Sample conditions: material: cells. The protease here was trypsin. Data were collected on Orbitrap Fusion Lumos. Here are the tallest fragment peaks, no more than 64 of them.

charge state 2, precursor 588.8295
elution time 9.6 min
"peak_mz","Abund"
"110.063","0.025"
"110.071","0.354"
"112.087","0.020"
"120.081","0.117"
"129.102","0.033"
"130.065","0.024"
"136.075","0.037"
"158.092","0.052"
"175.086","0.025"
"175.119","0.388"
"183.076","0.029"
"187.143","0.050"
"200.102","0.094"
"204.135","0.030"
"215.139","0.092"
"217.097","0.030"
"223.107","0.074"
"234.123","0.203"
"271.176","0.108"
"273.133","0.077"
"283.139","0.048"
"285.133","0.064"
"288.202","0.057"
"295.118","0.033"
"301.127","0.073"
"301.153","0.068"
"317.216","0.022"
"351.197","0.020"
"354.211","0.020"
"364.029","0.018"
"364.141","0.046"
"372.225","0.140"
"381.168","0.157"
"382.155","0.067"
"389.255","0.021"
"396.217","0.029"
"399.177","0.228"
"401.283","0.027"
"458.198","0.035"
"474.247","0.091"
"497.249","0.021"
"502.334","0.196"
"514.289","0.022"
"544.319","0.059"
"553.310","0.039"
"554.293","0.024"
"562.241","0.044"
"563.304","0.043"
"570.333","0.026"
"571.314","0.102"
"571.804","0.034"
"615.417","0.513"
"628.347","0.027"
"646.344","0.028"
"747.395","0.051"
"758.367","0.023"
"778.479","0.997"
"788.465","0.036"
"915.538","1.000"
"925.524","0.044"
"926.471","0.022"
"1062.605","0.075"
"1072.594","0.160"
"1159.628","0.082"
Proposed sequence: NFHYITILR [99%]
Theoretical neutral mass: 1175.6451 Da
Precursor mass error: -0.6 ppm
Intensity explained: 73%
Cleavages seen: 8 of 8
Peak labels: 915.538 is y7, 778.479 is y6, 615.417 is y5, 175.119 is y1, 110.071 is imm H, 399.177 is b3, 234.123 is a2, 502.334 is y4, 381.168 is b3-H2O, 120.081 is imm F, 271.176 is y2-NH3, 215.139 is internal IT, 273.133 is internal HY-CO, 1062.605 is y8, 301.127 is internal HY, 285.133 is internal FH, 288.202 is y2, 158.092 is y1-NH3, 187.143 is internal IT-CO, 562.241 is b4, 136.075 is imm Y, 401.283 is y3, 758.367 is b6-H2O, 112.087 is imm R-NH3